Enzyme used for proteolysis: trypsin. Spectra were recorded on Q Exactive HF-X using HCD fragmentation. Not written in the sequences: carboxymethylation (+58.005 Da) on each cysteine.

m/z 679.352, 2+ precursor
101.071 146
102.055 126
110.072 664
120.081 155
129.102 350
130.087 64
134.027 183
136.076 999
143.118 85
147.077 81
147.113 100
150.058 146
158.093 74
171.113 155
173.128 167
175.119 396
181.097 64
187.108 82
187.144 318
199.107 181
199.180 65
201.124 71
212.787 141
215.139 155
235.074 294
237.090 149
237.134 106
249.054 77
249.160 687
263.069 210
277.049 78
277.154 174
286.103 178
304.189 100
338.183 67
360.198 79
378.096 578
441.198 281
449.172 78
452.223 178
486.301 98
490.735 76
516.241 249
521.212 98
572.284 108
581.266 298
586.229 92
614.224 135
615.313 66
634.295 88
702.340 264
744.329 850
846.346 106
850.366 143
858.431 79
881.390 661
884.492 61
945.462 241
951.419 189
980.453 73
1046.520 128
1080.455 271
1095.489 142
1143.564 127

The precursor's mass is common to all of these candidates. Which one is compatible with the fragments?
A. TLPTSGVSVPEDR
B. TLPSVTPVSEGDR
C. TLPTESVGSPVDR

Choose A, TLPTSGVSVPEDR. b and y ions matched: 10 for A, 5 for B and 6 for C.

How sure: 99%
Labelled peaks:
102.055	imm. E
158.093	y1-NH3
175.119	y1
187.144	a2
215.139	b2
516.241	y4
572.284	y11 2+
615.313	y5
702.340	y6
858.431	y8
945.462	y9
1046.520	y10
1143.564	y11